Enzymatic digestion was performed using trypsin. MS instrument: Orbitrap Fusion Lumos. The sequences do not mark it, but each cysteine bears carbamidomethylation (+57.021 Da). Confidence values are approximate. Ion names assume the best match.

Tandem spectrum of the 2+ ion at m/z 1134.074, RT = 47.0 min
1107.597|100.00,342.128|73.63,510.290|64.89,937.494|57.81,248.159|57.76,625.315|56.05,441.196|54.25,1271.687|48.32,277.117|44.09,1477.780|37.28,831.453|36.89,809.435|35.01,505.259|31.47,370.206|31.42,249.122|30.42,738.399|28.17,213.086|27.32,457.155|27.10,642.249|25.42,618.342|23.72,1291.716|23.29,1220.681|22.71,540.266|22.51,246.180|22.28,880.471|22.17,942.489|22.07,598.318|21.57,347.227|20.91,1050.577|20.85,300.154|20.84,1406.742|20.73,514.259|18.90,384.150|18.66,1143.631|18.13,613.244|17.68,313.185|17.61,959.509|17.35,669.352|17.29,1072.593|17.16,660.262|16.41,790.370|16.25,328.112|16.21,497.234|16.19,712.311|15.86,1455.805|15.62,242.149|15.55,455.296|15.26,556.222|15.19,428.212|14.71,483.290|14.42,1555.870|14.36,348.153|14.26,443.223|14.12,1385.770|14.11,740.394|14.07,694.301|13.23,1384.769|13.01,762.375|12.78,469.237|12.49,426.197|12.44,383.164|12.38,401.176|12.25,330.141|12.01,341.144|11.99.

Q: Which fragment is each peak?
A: y2 +TK 248.159 | y3 +V 347.227 | y4 +Y 510.290 | y5 +D 625.315 | y6 +I 738.399 | y7 +A 809.435 | y8 +A 880.471 | y9 +G 937.494 | y10 +L 1050.577 | y11 +G 1107.597 | y12 +I 1220.681 | y13 +A 1291.716 | y14 +D 1406.742 | y15 +A 1477.780 | b2 +FE 277.117 | b3 +A 348.153 | b8 790.370 | b3-H2O 330.141 | b7-NH3 660.262 | a2 249.122 | a8 762.375 | int AIG 242.149 | int IAD 300.154 | int LGAA 313.185

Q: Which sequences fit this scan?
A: FEAGTGNIADAIGLGAAIDYVTK (secure, 99%)

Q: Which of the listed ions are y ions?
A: y2, y3, y4, y5, y6, y7, y8, y9, y10, y11, y12, y13, y14 and y15.

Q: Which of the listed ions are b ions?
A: b2, b3 and b8.